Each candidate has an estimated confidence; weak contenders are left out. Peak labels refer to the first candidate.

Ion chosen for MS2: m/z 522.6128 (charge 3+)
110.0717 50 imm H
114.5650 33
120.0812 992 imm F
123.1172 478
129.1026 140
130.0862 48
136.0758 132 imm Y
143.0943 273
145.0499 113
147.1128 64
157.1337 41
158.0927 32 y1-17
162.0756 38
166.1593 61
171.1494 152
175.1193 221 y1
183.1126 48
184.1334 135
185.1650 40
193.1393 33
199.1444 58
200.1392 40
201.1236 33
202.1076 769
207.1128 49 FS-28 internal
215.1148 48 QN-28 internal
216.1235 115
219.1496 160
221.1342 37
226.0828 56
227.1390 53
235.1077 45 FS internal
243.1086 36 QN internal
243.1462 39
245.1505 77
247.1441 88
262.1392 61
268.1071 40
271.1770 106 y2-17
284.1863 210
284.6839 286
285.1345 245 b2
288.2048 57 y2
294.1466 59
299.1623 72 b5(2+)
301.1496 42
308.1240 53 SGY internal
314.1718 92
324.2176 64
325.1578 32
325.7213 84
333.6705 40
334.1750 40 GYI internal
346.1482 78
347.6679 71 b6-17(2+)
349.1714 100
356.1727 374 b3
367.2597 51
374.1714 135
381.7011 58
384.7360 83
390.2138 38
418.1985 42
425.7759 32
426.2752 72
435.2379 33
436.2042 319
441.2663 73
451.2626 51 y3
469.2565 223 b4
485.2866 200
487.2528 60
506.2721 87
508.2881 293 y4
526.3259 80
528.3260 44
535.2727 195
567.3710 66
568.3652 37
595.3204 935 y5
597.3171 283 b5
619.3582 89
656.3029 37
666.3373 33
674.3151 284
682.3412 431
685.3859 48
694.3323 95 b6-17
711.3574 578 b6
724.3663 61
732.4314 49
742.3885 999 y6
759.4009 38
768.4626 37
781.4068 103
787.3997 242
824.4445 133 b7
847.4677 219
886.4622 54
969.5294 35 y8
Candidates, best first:
1. FHAIQNIFSGYIR (confidence 99%)
Modifications: none | Elemental formula: C74H108N20O18 | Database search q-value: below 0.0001 | Protein match: Uncharacterized protein (Esi_0124_0071, D7FIV8) | Precursor neutral mass: 1564.817 Da | Residues the ladder does not order: F1-H2
Likely co-fragmented peptide: DGKPFEIVFVSSDK (3+, m/z 523.27): 147.1128 [y1], 262.1392 [y2], 301.1496 [b3], 349.1714 [y3], 436.2042 [y4], 535.2727 [y5], 674.3151 [b6], 682.3412 [y6], 781.4068 [y7], 787.3997 [b7]

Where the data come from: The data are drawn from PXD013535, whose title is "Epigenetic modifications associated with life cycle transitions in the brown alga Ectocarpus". Organism(s): Ectocarpus siliculosus. Conditions of this sample: strain: Ec32; material: histones from isolated nuclei; extract: acid-extracted histones, SDS-PAGE gel band, protease digest. Peptides were produced with trypsin as the protease. MS2 spectra: HCD, acquired on Q Exactive HF-X.